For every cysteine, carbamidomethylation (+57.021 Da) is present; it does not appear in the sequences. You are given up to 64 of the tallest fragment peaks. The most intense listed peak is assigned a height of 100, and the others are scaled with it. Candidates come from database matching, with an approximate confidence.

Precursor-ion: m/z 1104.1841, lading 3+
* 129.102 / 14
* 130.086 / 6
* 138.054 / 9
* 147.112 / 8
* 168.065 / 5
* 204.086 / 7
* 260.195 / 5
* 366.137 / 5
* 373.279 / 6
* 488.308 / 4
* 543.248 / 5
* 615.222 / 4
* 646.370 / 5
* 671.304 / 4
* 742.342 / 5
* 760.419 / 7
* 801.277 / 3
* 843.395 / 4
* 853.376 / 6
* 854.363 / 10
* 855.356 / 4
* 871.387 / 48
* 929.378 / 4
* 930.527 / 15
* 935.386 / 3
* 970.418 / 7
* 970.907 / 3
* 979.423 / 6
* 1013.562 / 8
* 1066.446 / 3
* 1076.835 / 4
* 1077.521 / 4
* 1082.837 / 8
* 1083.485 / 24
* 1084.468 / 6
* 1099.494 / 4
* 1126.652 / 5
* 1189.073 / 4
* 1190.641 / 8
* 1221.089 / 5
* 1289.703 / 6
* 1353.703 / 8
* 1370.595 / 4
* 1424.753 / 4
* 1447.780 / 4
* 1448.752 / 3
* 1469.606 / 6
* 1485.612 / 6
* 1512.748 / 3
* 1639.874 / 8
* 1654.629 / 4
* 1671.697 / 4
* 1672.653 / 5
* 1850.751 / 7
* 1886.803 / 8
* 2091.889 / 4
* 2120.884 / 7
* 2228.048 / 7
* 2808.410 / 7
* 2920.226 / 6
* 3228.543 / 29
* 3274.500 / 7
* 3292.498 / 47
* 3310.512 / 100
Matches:
1. QREEQAEPDGTEDADKSAYLM(ox)GLNSADLLK (99%)
PTMs: oxidation on M21 | Molecular formula: C137H220N38O55S | Precursor mass error: -0.1 ppm | Share of listed intensity explained: 68% | Cleavages seen: 18 of 29 | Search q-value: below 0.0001 | Organism: Mus musculus | Precursor neutral mass: 3309.530 Da
Annotated peaks:
* 129.102 / 14 y1-H2O
* 130.086 / 6 y1-NH3
* 138.054 / 9 ?
* 147.112 / 8 y1
* 168.065 / 5 ?
* 204.086 / 7 ?
* 260.195 / 5 y2
* 366.137 / 5 ?
* 373.279 / 6 y3
* 488.308 / 4 y4
* 543.248 / 5 b4
* 615.222 / 4 internal-PDGTED
* 646.370 / 5 y6
* 671.304 / 4 b5
* 742.342 / 5 b6
* 760.419 / 7 y7
* 801.277 / 3 ?
* 843.395 / 4 a7
* 853.376 / 6 b7-H2O
* 854.363 / 10 b7-NH3
* 855.356 / 4 ?
* 871.387 / 48 b7
* 929.378 / 4 ?
* 930.527 / 15 y9
* 935.386 / 3 b17-NH3++
* 970.418 / 7 b18-H2O++
* 970.907 / 3 b18-NH3++
* 979.423 / 6 b18++
* 1013.562 / 8 y10-CH4SO
* 1066.446 / 3 b9-NH3
* 1076.835 / 4 ?
* 1077.521 / 4 y20-NH3++
* 1082.837 / 8 ?
* 1083.485 / 24 b9
* 1084.468 / 6 ?
* 1099.494 / 4 ?
* 1126.652 / 5 ?
* 1189.073 / 4 ?
* 1190.641 / 8 y11
* 1221.089 / 5 ?
* 1289.703 / 6 y12-CH4SO
* 1353.703 / 8 y12
* 1370.595 / 4 b12
* 1424.753 / 4 y13
* 1447.780 / 4 y14-CH4SO
* 1448.752 / 3 ?
* 1469.606 / 6 ?
* 1485.612 / 6 b13
* 1512.748 / 3 ?
* 1639.874 / 8 y15
* 1654.629 / 4 b15-NH3
* 1671.697 / 4 b15
* 1672.653 / 5 ?
* 1850.751 / 7 ?
* 1886.803 / 8 b17
* 2091.889 / 4 ?
* 2120.884 / 7 b19
* 2228.048 / 7 y21
* 2808.410 / 7 ?
* 2920.226 / 6 b27-H2O
* 3228.543 / 29 ?
* 3274.500 / 7 ?
* 3292.498 / 47 ?
* 3310.512 / 100 prec

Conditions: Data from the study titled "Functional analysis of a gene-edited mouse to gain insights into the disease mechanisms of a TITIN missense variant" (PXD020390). In terms of species, the sample is from Mus musculus. Experimental condition: material: heart. Cleavage enzyme: trypsin. MS instrument: Q Exactive.